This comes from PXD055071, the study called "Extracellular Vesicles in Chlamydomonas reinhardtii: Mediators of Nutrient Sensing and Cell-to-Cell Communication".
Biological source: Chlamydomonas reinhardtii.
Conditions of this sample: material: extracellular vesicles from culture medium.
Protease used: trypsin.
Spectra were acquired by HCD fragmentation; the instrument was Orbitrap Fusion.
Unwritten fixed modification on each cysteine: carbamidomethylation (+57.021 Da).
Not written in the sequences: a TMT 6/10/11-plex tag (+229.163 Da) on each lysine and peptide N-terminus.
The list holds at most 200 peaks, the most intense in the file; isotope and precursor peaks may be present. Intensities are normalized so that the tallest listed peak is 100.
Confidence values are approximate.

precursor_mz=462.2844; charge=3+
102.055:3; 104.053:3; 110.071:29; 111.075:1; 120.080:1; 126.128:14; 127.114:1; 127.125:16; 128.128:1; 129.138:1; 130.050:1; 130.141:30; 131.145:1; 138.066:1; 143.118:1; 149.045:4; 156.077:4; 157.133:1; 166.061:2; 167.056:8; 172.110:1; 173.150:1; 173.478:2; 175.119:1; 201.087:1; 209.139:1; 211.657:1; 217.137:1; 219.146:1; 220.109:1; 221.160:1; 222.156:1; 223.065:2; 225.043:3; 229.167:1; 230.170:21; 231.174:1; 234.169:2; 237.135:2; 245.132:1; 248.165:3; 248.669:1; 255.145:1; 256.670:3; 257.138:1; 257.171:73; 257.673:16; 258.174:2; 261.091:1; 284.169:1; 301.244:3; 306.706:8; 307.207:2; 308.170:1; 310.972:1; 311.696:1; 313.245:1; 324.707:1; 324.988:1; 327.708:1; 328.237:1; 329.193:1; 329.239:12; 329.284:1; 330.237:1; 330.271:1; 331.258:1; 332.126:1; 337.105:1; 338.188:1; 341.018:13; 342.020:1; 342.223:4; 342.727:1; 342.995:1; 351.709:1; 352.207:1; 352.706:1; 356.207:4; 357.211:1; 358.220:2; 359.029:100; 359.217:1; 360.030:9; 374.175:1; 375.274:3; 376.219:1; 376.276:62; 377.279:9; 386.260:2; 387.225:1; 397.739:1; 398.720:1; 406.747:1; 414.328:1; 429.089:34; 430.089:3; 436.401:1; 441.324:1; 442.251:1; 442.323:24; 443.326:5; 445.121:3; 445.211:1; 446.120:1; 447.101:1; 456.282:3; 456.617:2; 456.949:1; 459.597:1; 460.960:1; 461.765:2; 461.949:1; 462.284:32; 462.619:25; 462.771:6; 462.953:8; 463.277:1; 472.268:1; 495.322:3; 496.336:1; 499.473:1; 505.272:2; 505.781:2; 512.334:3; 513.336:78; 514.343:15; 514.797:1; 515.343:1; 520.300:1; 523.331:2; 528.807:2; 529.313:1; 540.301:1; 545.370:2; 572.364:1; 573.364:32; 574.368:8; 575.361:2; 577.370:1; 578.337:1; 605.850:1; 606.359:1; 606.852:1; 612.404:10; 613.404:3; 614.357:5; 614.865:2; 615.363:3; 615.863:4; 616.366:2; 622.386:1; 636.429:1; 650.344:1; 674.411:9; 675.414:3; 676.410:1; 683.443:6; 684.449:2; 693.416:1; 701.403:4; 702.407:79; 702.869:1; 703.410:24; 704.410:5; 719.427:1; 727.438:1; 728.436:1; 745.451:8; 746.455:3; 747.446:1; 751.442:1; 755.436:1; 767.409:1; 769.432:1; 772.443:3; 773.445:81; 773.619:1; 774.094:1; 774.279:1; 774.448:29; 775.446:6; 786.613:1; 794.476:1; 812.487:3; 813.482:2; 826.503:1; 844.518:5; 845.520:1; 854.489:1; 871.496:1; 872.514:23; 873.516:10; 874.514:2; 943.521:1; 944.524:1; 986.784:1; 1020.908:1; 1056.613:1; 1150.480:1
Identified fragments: y(1) 376.28, y(2) 513.34, y(2)++ 257.17, y(3) 612.40, y(3)++ 306.71, y(4) 683.44, y(4)++ 342.22, y(5) 812.49, y(5)++ 406.75, y(6) 943.52, y(6)++ 472.27, y(7) 1056.61, y(7)++ 528.81, b(1) 329.24, b(2) 442.32, b(3) 573.36, b(4) 702.41, b(5) 773.45, b(6) 872.51, y(2)-H2O 495.32, y(5)-H2O 794.48, y(5)-H2O++ 397.74, y(7)-NH3++ 520.30, b(5)-H2O 755.44, a(1) 301.24, a(2) 414.33, a(3) 545.37, a(4) 674.41, a(5) 745.45, a(6) 844.52, precursor-H2O+++ 456.28, precursor+++ 462.28, internal EA 201.09, internal VH-CO 209.14, internal LM-CO 217.14, internal VH 237.14, internal LM 245.13, internal ME 261.09, internal AVH 308.17, internal MEA 332.13, internal LME 374.18, internal LMEA 445.21, imm. E 102.06, imm. M 104.05, imm. H 110.07, tag ion 230.17, reporter 126.13, reporter 127.13, reporter 128.13, reporter 129.14, reporter 130.14, reporter 131.15, imm. H M+1 111.08, tag ion M+1 231.17, y(2)++ M+1 257.67, y(2)++ M+2 258.17, y(3)++ M+1 307.21, y(4)++ M+1 342.73, y(1) M+1 377.28, b(2) M+1 443.33, precursor-H2O+++ M+1 456.62, precursor-H2O+++ M+2 456.95, precursor+++ M+1 462.62, precursor+++ M+2 462.95, y(2) M+1 514.34, y(2) M+2 515.34, y(7)++ M+1 529.31, b(3) M+1 574.37, y(3) M+1 613.40, a(4) M+1 675.41, y(4) M+1 684.45, b(4) M+1 703.41, b(4) M+2 704.41, a(5) M+1 746.46, a(6) M+1 845.52, b(6) M+1 873.52, b(6) M+2 874.51, y(6) M+1 944.52
Best match: VLMEAVHK
ID confidence: confident
Other contenders: n/a
Modified residues: only the fixed ones
Chemical formula: C57[13C]8H111N13[15N]2O15S
Error: -0.0 ppm
Share of listed intensity explained: 71%
Cleavages seen: 7 of 7
Source protein: Ribosomal protein L19 (CHLRE_02g075700v5, A8IA18)
Observed mass: 1383.831 Da
Stretches of unproven order: none